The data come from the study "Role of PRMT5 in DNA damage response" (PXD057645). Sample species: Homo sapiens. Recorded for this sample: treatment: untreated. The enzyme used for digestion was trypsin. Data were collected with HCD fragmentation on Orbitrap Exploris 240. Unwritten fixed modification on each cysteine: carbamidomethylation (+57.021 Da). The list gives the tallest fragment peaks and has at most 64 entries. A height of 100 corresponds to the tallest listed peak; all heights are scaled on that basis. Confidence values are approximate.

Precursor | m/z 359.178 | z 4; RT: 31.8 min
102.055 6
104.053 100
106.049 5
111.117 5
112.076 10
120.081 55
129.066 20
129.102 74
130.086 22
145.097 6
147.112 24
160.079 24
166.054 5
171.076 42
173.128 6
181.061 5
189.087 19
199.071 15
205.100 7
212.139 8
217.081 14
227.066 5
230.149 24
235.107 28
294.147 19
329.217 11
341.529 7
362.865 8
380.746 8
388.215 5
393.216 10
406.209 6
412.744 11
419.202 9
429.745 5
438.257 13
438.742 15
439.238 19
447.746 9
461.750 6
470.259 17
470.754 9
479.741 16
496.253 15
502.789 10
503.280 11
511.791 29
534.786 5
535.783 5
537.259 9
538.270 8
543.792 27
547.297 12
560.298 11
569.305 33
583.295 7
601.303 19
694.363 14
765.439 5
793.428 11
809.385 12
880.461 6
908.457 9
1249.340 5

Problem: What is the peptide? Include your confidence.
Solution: MTDFDRFKVM(ox)K, 0.99

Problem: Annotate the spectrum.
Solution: M immonium 104.05, F immonium 120.08, y1-H2O 129.10, y1-NH3 130.09, y1 147.11, a2 205.10, y2-CH4SO 230.15, y2 294.15, y3-CH4SO 329.22, y8+++ 362.87, y6-CH4SO++ 380.75, y3 393.22, y6++ 412.74, internal-FDR 419.20, y7-CH4SO++ 438.26, y7-NH3++ 461.75, y7++ 470.26, y8-CH4SO++ 511.79, y8-H2O++ 534.79, y8++ 543.79, internal-DRFK 547.30, y9-CH4SO++ 569.31, y9++ 601.30

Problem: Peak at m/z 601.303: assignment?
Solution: The identity of the m/z 601.303 peak is y9++: the last 9 residues (DFDRFKVMK), charge 2+.

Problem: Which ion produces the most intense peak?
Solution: m/z 104.053: M immonium, the immonium ion of methionine.

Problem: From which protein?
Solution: Large ribosomal subunit protein eL14 (RPL14, P50914), residues 104 to 114.

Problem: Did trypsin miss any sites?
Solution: 2: after R6 and K8.